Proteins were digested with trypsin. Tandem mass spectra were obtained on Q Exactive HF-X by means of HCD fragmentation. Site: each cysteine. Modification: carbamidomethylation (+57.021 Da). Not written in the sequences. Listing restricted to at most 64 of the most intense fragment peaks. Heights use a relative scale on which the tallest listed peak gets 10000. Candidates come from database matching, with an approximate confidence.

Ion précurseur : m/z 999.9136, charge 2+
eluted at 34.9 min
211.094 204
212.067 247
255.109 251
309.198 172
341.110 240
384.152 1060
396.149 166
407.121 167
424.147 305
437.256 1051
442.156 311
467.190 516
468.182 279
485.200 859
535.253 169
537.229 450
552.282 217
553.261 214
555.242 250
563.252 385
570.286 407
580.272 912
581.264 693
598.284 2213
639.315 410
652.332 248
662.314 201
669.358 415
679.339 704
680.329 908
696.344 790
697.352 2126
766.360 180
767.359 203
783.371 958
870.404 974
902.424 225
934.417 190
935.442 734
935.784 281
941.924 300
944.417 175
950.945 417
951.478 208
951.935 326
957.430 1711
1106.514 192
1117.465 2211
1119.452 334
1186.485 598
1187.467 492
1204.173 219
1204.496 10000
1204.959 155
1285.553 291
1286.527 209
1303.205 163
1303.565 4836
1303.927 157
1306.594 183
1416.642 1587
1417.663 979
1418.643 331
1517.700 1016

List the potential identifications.
AS[Phospho]NETLVSCSSSGSDQQR[Label:13C(6)]
Confidence in the match: 99%
Other contenders: none

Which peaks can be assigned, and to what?
309.198 → y2 +QR[Label:13C(6)]
437.256 → y3 +Q
552.282 → y4 +D
639.315 → y5 +S
696.344 → y6 +G
783.371 → y7 +S
870.404 → y8 +S
957.430 → y9 +S
1117.465 → y10 +C
1204.496 → y11 +S
1303.565 → y12 +V
1416.642 → y13 +L
1517.700 → y14 +T
535.253 → y4-NH3
1186.485 → y11-H2O
1187.467 → y11-NH3
1285.553 → y12-H2O
1286.527 → y12-NH3
255.109 → b3-H3PO4
384.152 → b4-H3PO4
485.200 → b5-H3PO4
598.284 → b6-H3PO4
697.352 → b7-H3PO4
944.417 → b9-H3PO4

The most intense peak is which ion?
Assignment for m/z 1204.496: y11, i.e. the last 11 residues (SCSSSGSDQQR), charge 1+.

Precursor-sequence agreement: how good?
A theoretical m/z of 999.9119 puts the error at +1.7 ppm.

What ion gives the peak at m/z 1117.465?
The peak at m/z 1117.465 belongs to y10, i.e. the last 10 residues (CSSSGSDQQR), charge 1+.

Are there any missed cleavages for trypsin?
Zero.